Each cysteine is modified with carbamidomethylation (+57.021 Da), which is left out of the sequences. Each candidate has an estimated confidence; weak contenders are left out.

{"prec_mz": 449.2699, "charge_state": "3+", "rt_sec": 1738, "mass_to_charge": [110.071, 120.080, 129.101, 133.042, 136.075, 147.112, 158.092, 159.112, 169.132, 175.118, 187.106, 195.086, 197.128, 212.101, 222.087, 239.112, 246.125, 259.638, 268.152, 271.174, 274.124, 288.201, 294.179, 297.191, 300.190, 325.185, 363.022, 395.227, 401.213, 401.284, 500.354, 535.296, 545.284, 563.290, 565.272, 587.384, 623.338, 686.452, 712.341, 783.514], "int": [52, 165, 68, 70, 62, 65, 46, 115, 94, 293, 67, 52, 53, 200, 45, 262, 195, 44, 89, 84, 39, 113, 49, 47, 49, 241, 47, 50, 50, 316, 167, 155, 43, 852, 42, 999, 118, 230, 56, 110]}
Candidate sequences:
  THPNLPVSVILR: high, 99%
Theoretical neutral mass: 1344.7878 Da; Precursor error: +0.1 ppm; Matched intensity: 75%; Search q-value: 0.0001; Protein: Alpha-fetoprotein (Afp, P02772); Residues: 357-368; Neutral mass: 1344.788 Da; Stretches of unproven order: T1-H2, P3-L5
Fragment matches: 587.384 is y5, 563.290 is b5, 401.284 is y3, 175.118 is y1, 239.112 is b2, 325.185 is int(PNL), 686.452 is y6, 212.101 is int(PN), 500.354 is y4, 535.296 is a5, 159.112 is int(VS-CO), 288.201 is y2, 169.132 is int(PV-CO), 271.174 is y2-NH3, 187.106 is int(VS), 197.128 is int(PV), 110.071 is H immonium, 300.190 is int(SVI), 158.092 is y1-NH3, 545.284 is b5-H2O

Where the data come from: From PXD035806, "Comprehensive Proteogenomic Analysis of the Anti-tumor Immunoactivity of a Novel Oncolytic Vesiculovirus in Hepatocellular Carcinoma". Biological source: Mus musculus. The sample: extract: FFPE tissue, SDS lysis, FASP trypsin digestion. Proteins were cut into peptides with trypsin. The instrument in this experiment was Orbitrap Exploris 480.